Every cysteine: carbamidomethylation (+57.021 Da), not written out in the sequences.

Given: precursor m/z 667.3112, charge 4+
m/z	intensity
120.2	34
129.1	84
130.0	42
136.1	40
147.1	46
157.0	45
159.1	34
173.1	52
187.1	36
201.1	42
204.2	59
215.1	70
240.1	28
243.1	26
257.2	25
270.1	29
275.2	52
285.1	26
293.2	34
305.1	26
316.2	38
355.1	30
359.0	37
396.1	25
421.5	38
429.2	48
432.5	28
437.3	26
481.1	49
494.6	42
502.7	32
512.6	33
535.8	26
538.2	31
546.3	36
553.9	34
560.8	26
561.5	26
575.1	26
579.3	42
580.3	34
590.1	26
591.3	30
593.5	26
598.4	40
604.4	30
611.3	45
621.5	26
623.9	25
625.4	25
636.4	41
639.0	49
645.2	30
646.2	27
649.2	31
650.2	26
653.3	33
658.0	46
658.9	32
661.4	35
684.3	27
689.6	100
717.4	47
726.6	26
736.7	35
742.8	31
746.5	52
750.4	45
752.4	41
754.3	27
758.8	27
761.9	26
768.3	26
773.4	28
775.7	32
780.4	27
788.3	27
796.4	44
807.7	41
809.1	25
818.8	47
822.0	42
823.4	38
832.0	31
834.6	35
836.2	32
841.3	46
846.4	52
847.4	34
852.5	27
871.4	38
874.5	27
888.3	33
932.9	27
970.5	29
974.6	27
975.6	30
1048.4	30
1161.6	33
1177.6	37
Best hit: ADIHTTDSFSTLTVENCNRNDAGK
ID confidence: confident, 99%
Alternative assignments: none
Elemental formula: C108H172N34O43S; Theoretical neutral mass: 2665.2038 Da; Precursor mass error: +4.4 ppm; Bonds covered: 11 of 23; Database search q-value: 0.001; Protein: Titin (TTN, Q8WZ42); Position in protein: 29329-29352; Species: Homo sapiens; Measured neutral mass: 2665.216 Da; Stretches of unproven order: A1-D2, I3-H4, T5-D7, F9-S10, T11-L12, T13-V14, N16-D21
Peak assignments: {"120.2": "imm. F", "129.1": "y1-H2O", "147.1": "y1", "159.1": "a2", "187.1": "b2", "204.2": "y2", "257.2": "y3-H2O", "275.2": "y3", "437.3": "b4", "538.2": "b5 or b10++", "645.2": "b12++", "689.6": "y12++", "754.3": "b7", "796.4": "y14++", "841.3": "b8", "970.5": "b9-H2O", "1048.4": "y9", "1177.6": "y10"}

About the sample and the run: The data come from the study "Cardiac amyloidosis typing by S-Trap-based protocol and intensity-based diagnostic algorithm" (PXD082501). organism=Homo sapiens. Recorded for this sample: material: endomyocardial biopsy, amyloid-rich microdissected area; clinical group: cardiac amyloidosis; extract: S-Trap tryptic digest. Digested with trypsin. Instrument: Orbitrap Fusion (fragmentation by HCD). Low-resolution MS/MS; allow 0.5 m/z on fragment masses.